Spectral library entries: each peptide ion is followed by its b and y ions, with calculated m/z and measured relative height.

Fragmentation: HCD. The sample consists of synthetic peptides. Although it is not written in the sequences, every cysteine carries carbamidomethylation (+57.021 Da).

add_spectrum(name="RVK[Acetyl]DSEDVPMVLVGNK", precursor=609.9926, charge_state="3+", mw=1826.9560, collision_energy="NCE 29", productMz=[147.11, 261.16, 314.67, 318.18, 379.20, 417.25, 426.28, 429.25, 436.71, 530.33, 534.77, 541.31, 600.82, 628.34, 629.40, 757.38, 760.44, 857.49, 872.41, 971.48, 1071.59], y=[4, 2, 1, 9, 1, 9, 5, 58, 5, 12, 3, 12, 3, 6, 20, 8, 11, 58, 100, 40, 1], annotation=["y1", "y2", "b5++", "y3", "b6++", "y4", "b3", "y8++", "b7++", "y5", "b9++", "b4", "y11++", "b5", "y6", "b6", "y7", "y8", "b7", "b8", "y10"])

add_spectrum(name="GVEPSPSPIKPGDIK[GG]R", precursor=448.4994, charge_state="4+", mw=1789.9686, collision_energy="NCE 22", productMz=[157.10, 175.12, 286.14, 379.90, 383.19, 400.22, 408.91, 417.26, 441.26, 464.27, 470.27, 502.62, 520.81, 530.34, 539.63, 545.30, 545.63, 567.28, 569.34, 612.86, 661.38, 704.90, 799.44], y=[33, 1, 10, 17, 1, 10, 1, 4, 48, 14, 13, 48, 4, 3, 20, 1, 6, 4, 100, 17, 41, 11, 18], annotation=["b2", "y1", "b3", "y9+++", "b4", "y6++", "y10+++", "y2", "y11+++", "y7++", "y12+++", "y13+++", "y8++", "y3", "b15+++", "b11++", "y14+++", "b6", "y9++", "y10++", "y11++", "y12++", "y6"])

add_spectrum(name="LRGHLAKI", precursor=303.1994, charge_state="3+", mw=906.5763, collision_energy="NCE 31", productMz=[132.10, 232.64, 260.20, 270.19, 289.18, 324.70, 327.21, 331.23, 388.75, 397.75, 444.32, 464.27, 577.36, 648.39], y=[7, 17, 10, 6, 12, 6, 5, 7, 1, 5, 2, 100, 10, 11], annotation=["y1", "b4++", "y2", "b2", "b5++", "b6++", "b3", "y3", "b7++", "y7++", "y4", "b4", "b5", "b6"])

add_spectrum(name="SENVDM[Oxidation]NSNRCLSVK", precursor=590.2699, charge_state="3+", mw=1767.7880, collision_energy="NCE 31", productMz=[147.11, 217.08, 246.18, 331.12, 333.21, 430.19, 446.30, 482.26, 539.28, 612.79, 670.31, 719.84, 762.31, 776.86, 841.39, 963.50, 1077.55], y=[12, 46, 6, 15, 7, 2, 1, 2, 5, 21, 65, 32, 4, 100, 4, 1, 1], annotation=["y1", "b2", "y2", "b3", "y3", "b4", "y4", "y8++", "y9++", "y10++", "y11++", "y12++", "b13++", "y13++", "y14++", "y8", "y9"])

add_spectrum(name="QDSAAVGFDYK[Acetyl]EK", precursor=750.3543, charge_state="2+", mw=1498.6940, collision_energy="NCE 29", productMz=[147.11, 244.09, 276.16, 331.12, 402.16, 446.26, 473.20, 572.27, 609.32, 724.35, 871.42, 928.44, 1027.51, 1098.55, 1169.58, 1256.62, 1371.64], y=[3, 14, 6, 7, 2, 10, 9, 2, 14, 12, 11, 100, 46, 24, 12, 15, 2], annotation=["y1", "b2", "y2", "b3", "b4", "y3", "b5", "b6", "y4", "y5", "y6", "y7", "y8", "y9", "y10", "y11", "y12"])

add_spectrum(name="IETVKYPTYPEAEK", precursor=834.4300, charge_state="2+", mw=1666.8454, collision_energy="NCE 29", productMz=[147.11, 243.13, 276.16, 344.18, 347.19, 443.25, 571.34, 573.29, 613.31, 661.34, 662.84, 713.37, 734.41, 736.35, 777.89, 932.51, 934.45, 1095.57, 1097.52, 1225.61, 1324.68], y=[9, 23, 4, 43, 18, 15, 12, 48, 13, 3, 3, 15, 37, 5, 11, 4, 100, 11, 64, 28, 4], annotation=["y1", "b2", "y2", "b3", "y3", "b4", "b5", "y5", "y10++", "b11++", "y11++", "y12++", "b6", "y6", "y13++", "b8", "y8", "b9", "y9", "y10", "y11"])

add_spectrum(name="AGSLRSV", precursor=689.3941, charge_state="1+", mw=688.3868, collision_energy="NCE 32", productMz=[129.07, 205.12, 216.10, 329.18, 361.22, 474.30, 485.28, 561.34, 572.32, 618.36], y=[2, 6, 44, 15, 12, 11, 100, 4, 29, 3], annotation=["b2", "y2", "b3", "b4", "y3", "y4", "b5", "y5", "b6", "y6"])

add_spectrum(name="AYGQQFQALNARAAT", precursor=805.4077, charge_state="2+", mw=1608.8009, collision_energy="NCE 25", productMz=[120.07, 191.10, 235.11, 262.14, 292.13, 418.24, 420.19, 489.28, 548.25, 595.82, 603.32, 659.85, 674.84, 688.36, 695.31, 710.36, 716.40, 745.88, 769.89, 787.44, 823.37, 894.41, 915.50, 1007.49, 1062.57, 1121.54, 1190.63, 1192.57, 1348.68, 1375.71], y=[2, 3, 39, 3, 10, 38, 33, 44, 41, 9, 95, 12, 25, 33, 31, 35, 67, 68, 14, 100, 25, 20, 91, 21, 97, 7, 57, 8, 4, 19], annotation=["y1", "y2", "b2", "y3", "b3", "y4", "b4", "y5", "b5", "y11++", "y6", "y12++", "b12++", "y13++", "b6", "b13++", "y7", "b14++", "y14++", "y8", "b7", "b8", "y9", "b9", "y10", "b10", "y11", "b11", "b12", "y13"])

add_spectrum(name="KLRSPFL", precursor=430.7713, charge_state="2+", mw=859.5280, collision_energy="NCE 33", productMz=[132.10, 242.19, 243.16, 279.17, 291.69, 365.22, 376.22, 398.29, 463.26, 485.32, 582.37, 619.36, 729.44, 732.44], y=[39, 6, 2, 10, 32, 65, 7, 7, 5, 11, 5, 56, 38, 100], annotation=["y1", "b2", "b4++", "y2", "b5++", "b6++", "y3", "b3", "y4", "b4", "b5", "y5", "b6", "y6"])